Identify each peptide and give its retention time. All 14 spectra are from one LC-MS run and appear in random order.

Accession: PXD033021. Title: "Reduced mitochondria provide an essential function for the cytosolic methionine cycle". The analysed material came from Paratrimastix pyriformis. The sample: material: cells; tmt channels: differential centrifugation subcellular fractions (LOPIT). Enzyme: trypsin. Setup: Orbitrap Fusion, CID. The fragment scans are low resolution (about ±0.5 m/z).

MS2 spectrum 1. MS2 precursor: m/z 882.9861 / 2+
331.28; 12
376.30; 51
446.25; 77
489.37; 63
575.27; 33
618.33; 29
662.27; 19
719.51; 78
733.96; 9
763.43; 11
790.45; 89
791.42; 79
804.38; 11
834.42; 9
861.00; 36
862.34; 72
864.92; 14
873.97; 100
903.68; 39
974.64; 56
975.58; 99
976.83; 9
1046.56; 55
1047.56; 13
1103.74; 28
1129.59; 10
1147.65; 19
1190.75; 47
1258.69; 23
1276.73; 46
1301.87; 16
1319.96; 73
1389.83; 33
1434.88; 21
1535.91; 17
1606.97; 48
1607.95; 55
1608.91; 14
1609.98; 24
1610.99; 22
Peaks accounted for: 376.30 y1, 489.37 y2, 618.33 y3, 719.51 y4, 790.45 y5, 903.68 y6, 974.64 y7, 1103.74 y8, 1190.75 y9, 1319.96 y10, 1434.88 y11, 331.28 b1, 446.25 b2, 575.27 b3, 662.27 b4, 862.34 b6, 975.58 b7, 1046.56 b8, 1147.65 b9, 1276.73 b10, 1389.83 b11, 1129.59 b9-H2O, 1258.69 b10-H2O, 763.43 a5, 834.42 a6, 873.97 p-H2O^2, 1047.56 b8 isotope
ID: [TMT6plex]-TDESEALATELK[TMT6plex]
Estimated confidence: 0.99
Elution time: 97.4 minutes

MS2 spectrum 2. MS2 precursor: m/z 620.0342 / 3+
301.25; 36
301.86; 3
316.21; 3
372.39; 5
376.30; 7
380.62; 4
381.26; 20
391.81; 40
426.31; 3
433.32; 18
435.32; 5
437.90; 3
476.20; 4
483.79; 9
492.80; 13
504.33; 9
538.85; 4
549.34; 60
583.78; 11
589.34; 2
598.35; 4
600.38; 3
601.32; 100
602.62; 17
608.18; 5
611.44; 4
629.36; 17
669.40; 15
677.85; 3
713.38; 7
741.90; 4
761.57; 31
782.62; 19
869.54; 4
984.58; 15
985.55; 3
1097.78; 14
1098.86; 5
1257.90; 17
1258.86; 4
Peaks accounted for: 376.30 y1, 433.32 y2, 504.33 y3, 601.32 y4, 761.57 y5, 381.26 y5^2, 437.90 y6^2, 538.85 y8^2, 301.25 b1, 598.35 b4, 669.40 b5, 782.62 b6, 391.81 b6^2, 869.54 b7, 435.32 b7^2, 984.58 b8, 492.80 b8^2, 1097.78 b9, 549.34 b9^2, 1257.90 b10, 629.36 b10^2, 677.85 b11^2, 713.38 b12^2, 741.90 b13^2, 426.31 b7-H2O^2, 483.79 b8-H2O^2, 985.55 b8 isotope, 1098.86 b9 isotope, 1258.86 b10 isotope
ID: [TMT6plex]-ALLAAISDLC[Carbamidomethyl]PAGK[TMT6plex]
Estimated confidence: 0.99
Elution time: 141.3 minutes

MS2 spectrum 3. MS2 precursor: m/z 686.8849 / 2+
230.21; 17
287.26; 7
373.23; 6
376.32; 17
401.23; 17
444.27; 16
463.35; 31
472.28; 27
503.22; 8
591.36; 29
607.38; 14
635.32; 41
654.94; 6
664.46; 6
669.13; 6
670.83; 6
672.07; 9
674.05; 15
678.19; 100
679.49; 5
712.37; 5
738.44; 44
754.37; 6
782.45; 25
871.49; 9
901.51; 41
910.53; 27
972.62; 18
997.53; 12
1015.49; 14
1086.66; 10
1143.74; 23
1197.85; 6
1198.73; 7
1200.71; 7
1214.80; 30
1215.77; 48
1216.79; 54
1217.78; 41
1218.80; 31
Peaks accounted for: 376.32 y1, 463.35 y2, 591.36 y3, 738.44 y4, 901.51 y5, 972.62 y6, 1086.66 y7, 287.26 b1, 401.23 b2, 472.28 b3, 635.32 b4, 782.45 b5, 910.53 b6, 997.53 b7, 373.23 a2, 444.27 a3, 607.38 a4, 754.37 a5, 678.19 p-H2O^2
ID: [TMT6plex]-GNAYFQSK[TMT6plex]
Estimated confidence: 0.99
Elution time: 67.1 minutes

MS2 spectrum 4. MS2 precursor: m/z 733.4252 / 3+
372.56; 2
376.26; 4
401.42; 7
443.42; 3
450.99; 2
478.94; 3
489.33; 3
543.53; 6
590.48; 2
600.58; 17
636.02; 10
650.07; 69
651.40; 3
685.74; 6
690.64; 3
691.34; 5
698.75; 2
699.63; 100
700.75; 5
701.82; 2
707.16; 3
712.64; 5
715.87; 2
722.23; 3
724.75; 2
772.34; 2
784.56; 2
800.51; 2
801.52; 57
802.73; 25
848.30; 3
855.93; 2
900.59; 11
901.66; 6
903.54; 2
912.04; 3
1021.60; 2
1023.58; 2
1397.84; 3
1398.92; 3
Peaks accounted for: 376.26 y1, 489.33 y2, 590.48 y3, 801.52 y5, 401.42 y5^2, 900.59 y6, 450.99 y6^2, 772.34 b4, 443.42 b5^2, 478.94 b6^2, 543.53 b7^2, 600.58 b8^2, 650.07 b9^2, 1397.84 b10, 699.63 b10^2, 855.93 b13^2, 784.56 y5-NH3, 901.66 y6 isotope, 1398.92 b10 isotope
ID: [TMT6plex]-EYLHLAENVVPNTLK[TMT6plex]
Estimated confidence: 0.99
Elution time: 113.8 minutes

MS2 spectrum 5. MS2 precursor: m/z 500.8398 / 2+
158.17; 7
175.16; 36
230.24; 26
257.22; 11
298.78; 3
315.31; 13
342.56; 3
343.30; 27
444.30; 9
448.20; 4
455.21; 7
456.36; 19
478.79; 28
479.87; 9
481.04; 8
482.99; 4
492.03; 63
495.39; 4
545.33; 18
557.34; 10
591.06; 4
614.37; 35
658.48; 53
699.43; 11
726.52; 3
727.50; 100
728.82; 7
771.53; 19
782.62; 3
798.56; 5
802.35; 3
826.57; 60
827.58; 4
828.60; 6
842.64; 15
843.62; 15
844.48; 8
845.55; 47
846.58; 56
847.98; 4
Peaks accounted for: 175.16 y1, 444.30 y4, 545.33 y5, 658.48 y6, 343.30 b1, 456.36 b2, 557.34 b3, 614.37 b4, 727.50 b5, 826.57 b6, 158.17 y1-NH3, 257.22 y2-NH3, 315.31 a1, 798.56 a6, 492.03 p-H2O^2, 827.58 b6 isotope
ID: [TMT6plex]-LLTGLVR
Estimated confidence: 0.99
Elution time: 101.5 minutes

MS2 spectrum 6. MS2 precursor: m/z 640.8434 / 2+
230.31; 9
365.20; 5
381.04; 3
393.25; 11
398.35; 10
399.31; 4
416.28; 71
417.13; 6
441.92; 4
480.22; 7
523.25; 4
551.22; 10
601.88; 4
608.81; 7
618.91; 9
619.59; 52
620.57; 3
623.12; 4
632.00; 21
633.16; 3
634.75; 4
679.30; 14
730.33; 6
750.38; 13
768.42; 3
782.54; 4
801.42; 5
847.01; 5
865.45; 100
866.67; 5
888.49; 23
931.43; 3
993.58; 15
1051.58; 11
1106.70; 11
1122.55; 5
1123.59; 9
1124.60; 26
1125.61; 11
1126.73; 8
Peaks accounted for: 416.28 y3, 730.33 y6, 801.42 y7, 888.49 y8, 393.25 b1, 480.22 b2, 551.22 b3, 679.30 b4, 750.38 b5, 865.45 b6, 993.58 b7, 1106.70 b8, 398.35 y3-H2O, 365.20 a1, 523.25 a3, 632.00 p-H2O^2, 417.13 y3 isotope
ID: [TMT6plex]-YSAQADQLR
Estimated confidence: 0.99
Elution time: 55.4 minutes

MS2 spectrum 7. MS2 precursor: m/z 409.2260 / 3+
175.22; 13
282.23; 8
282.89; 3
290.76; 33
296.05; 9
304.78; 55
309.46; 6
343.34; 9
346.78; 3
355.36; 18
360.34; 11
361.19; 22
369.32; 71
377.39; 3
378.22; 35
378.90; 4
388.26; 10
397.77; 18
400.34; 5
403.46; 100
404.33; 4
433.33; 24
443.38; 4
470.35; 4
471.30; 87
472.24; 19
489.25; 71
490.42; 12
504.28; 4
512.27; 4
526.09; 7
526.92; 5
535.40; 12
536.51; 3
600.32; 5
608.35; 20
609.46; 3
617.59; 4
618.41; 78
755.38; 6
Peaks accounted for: 175.22 y1, 361.19 y2, 489.25 y3, 618.41 y4, 755.38 y5, 378.22 y5^2, 343.34 b1, 471.30 b2, 608.35 b3, 304.78 b3^2, 369.32 b4^2, 600.32 y4-H2O, 360.34 b4-H2O^2, 443.38 a2, 433.33 b5^2 or y6-H2O^2, 403.46 p-H2O^3, 490.42 y3 isotope, 609.46 b3 isotope
ID: [TMT6plex]-LQHEQWR
Estimated confidence: 0.99
Elution time: 46.1 minutes

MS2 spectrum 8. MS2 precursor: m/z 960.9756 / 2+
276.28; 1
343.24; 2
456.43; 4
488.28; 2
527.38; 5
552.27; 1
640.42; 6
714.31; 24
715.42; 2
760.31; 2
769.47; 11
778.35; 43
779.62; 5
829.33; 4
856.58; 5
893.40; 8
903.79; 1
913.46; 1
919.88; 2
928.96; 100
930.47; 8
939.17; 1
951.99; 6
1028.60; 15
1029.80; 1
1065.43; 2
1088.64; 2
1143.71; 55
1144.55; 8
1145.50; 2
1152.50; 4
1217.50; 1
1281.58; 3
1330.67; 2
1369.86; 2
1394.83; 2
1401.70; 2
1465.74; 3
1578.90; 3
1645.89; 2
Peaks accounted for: 276.28 y2, 552.27 y4, 778.35 y6, 893.40 y7, 1065.43 y9, 1152.50 y10, 1281.58 y11, 1465.74 y13, 1578.90 y14, 343.24 b1, 456.43 b2, 527.38 b3, 640.42 b4, 769.47 b5, 856.58 b6, 1028.60 b8, 1143.71 b9, 1369.86 b11, 1645.89 b13, 760.31 y6-H2O, 951.99 p-H2O^2, 1029.80 b8 isotope, 1144.55 b9 isotope
ID: [TMT6plex]-LLALESGDDPEM[Oxidation]ETR
Estimated confidence: 0.99
Elution time: 103.7 minutes

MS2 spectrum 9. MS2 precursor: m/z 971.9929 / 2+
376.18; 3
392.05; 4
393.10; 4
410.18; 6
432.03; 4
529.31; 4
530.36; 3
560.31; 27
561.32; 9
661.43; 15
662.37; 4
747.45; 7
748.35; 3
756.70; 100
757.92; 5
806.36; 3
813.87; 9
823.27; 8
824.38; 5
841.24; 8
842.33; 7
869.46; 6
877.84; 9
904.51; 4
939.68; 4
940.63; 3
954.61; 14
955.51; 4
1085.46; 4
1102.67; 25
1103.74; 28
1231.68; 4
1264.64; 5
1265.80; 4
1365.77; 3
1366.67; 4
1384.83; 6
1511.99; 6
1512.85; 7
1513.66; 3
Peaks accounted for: 376.18 y1, 560.31 y3, 661.43 y4, 904.51 y7, 1102.67 y9, 1511.99 y13, 756.70 y13^2, 813.87 y14^2, 877.84 y15^2, 432.03 b3, 529.31 b4, 841.24 b7, 823.27 b7-H2O, 1264.64 b12-H2O, 1365.77 b13-H2O, 1366.67 b13-NH3, 561.32 y3 isotope, 662.37 y4 isotope, 1265.80 b12-H2O isotope
ID: [Acetyl]-M[Oxidation]QNPPSQPTGSVTPSK[TMT6plex]
Estimated confidence: 0.99
Elution time: 73.2 minutes

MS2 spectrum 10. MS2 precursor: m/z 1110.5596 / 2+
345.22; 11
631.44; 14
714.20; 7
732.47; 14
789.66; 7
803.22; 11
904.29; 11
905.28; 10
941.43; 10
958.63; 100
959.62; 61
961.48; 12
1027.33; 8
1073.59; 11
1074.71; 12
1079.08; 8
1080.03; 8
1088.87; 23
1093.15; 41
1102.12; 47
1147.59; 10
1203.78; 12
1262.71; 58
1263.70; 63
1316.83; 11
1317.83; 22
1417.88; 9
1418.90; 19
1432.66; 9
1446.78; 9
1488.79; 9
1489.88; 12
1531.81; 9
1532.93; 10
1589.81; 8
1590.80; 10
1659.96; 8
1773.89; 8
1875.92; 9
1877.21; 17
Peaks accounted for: 958.63 y8, 1073.59 y9, 1316.83 y12, 1417.88 y13, 1488.79 y14, 1589.81 y15, 1875.92 y18, 345.22 b1, 631.44 b4, 732.47 b5, 803.22 b6, 904.29 b7, 961.48 b8, 1147.59 b10, 1262.71 b11, 1432.66 b13, 1531.81 b14, 1659.96 b15, 941.43 y8-NH3, 714.20 b5-H2O, 959.62 y8 isotope, 1532.93 b14 isotope
ID: [TMT6plex]-DGTQTATGGEDGLVQLWSR
Estimated confidence: 0.99
Elution time: 116.2 minutes

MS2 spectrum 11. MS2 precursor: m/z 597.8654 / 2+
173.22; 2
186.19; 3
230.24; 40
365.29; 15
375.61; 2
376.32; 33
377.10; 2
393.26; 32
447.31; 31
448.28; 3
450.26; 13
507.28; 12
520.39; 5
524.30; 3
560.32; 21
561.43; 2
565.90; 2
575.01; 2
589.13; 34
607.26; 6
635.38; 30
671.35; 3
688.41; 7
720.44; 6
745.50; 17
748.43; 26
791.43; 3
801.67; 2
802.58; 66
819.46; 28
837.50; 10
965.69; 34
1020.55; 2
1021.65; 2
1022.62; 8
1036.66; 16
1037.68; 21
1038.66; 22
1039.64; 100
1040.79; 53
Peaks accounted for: 376.32 y1, 447.31 y2, 560.32 y3, 688.41 y4, 745.50 y5, 802.58 y6, 393.26 b1, 450.26 b2, 507.28 b3, 635.38 b4, 748.43 b5, 819.46 b6, 671.35 y4-NH3, 365.29 a1, 607.26 a4, 720.44 a5, 791.43 a6, 589.13 p-H2O^2, 448.28 y2 isotope, 561.43 y3 isotope
ID: [TMT6plex]-YGGQLAK[TMT6plex]
Estimated confidence: 0.99
Elution time: 64.2 minutes

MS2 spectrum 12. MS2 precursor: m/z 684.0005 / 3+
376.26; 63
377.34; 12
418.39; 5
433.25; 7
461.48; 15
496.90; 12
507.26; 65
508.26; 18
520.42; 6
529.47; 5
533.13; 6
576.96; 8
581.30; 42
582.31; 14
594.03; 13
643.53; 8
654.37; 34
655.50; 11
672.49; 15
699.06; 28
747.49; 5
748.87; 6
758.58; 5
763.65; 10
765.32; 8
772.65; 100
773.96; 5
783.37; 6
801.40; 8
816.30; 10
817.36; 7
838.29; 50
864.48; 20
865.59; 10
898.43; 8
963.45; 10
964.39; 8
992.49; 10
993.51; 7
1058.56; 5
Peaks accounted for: 376.26 y1, 507.26 y2, 654.37 y3, 783.37 y4, 898.43 y5, 1058.56 y6, 594.03 y8^2, 643.53 y9^2, 581.30 b3, 765.32 b5, 864.48 b6, 461.48 b7^2, 992.49 b8, 496.90 b8^2, 576.96 b9^2, 699.06 b11^2, 772.65 b12^2, 838.29 b13^2, 377.34 y1 isotope, 508.26 y2 isotope, 582.31 b3 isotope, 655.50 y3 isotope, 865.59 b6 isotope, 993.51 b8 isotope
ID: [TMT6plex]-GMYPSVGAC[Carbamidomethyl]DEFMK[TMT6plex]
Estimated confidence: 0.99
Elution time: 110.8 minutes

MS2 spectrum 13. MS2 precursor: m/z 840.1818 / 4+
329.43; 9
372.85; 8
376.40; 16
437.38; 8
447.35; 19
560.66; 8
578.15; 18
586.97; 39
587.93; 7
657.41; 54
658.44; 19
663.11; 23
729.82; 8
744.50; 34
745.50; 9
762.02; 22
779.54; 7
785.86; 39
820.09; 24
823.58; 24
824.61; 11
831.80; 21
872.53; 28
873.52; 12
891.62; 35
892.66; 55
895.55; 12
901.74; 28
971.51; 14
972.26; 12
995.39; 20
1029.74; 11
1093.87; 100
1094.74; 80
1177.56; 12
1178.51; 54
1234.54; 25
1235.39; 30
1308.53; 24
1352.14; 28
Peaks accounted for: 376.40 y1, 447.35 y2, 560.66 y3, 657.41 y4, 329.43 y4^2, 744.50 y5, 372.85 y5^2, 891.62 y6, 586.97 y9^2, 663.11 b9^2, 762.02 b11^2, 972.26 b14^2, 1029.74 b15^2, 1093.87 b16^2, 1177.56 b18^2, 1234.54 b19^2, 437.38 y6-H2O^2, 779.54 y12-H2O^2, 658.44 y4 isotope, 745.50 y5 isotope
ID: [TMT6plex]-FVESQC[Carbamidomethyl]STRPTFIC[Carbamidomethyl]DQPAIM[Oxidation]SPLAK[TMT6plex]
Estimated confidence: 0.99
Elution time: 115.0 minutes

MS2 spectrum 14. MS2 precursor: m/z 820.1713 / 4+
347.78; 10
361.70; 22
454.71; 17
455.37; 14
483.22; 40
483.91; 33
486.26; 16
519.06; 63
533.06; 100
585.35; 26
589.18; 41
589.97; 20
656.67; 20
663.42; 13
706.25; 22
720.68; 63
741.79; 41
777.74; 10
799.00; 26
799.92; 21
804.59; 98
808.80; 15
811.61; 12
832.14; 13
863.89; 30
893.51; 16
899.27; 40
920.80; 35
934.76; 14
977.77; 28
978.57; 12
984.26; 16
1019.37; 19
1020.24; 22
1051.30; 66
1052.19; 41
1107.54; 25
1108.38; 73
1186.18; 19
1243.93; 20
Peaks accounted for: 799.00 y12^2, 863.89 y13^2, 977.77 y15^2, 1051.30 y16^2, 1107.54 y17^2, 486.26 b3, 585.35 b4, 361.70 b5^2, 454.71 b7^2, 483.22 b8^2, 533.06 b9^2, 589.18 b10^2, 720.68 b12^2, 899.27 b15^2, 934.76 b16^2, 984.26 b17^2, 1019.37 b18^2
ID: [TMT6plex]-AGQVHADGVIFDIEDAVAPDM[Oxidation]K[TMT6plex]DYAR
Estimated confidence: 0.99
Elution time: 117.9 minutes